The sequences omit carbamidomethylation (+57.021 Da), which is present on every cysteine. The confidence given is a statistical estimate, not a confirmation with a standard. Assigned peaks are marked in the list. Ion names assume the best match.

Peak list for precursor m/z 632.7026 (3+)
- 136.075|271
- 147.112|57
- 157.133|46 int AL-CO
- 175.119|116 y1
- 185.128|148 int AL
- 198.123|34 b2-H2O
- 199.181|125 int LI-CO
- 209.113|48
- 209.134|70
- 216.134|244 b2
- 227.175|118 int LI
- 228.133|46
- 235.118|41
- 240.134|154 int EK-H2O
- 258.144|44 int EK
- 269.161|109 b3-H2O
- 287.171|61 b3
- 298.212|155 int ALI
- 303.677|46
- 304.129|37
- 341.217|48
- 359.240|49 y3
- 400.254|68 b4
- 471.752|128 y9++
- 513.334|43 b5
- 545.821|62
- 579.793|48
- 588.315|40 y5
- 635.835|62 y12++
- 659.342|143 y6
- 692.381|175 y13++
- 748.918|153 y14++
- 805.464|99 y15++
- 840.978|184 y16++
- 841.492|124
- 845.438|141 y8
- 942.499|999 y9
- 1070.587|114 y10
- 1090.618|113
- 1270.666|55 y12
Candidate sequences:
* SKALIIAEKPSVANDIAR: high
PTMs: none
Molecular formula: C83H146N24O26
Theoretical neutral mass: 1895.0840 Da
Share of listed intensity explained: 79%
Cleavages seen: 12 of 17
Residues whose order the peaks leave open: S1-K2, A7-E8, S11-V12, N14-D15, I16-A17

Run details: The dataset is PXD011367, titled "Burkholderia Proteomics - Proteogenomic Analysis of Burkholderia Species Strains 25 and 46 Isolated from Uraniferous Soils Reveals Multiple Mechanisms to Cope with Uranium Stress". Source species: Burkholderia sp. H5.7(2011). Recorded for this sample: strain: SRS-46; genome: SAMN08567954; material: cells; treatment: untreated (no uranium); dose: 0 µM uranium; time: 1 day; medium: 4 M medium with 0.04% yeast extract. Digestion was done with trypsin. Data were collected on Q Exactive.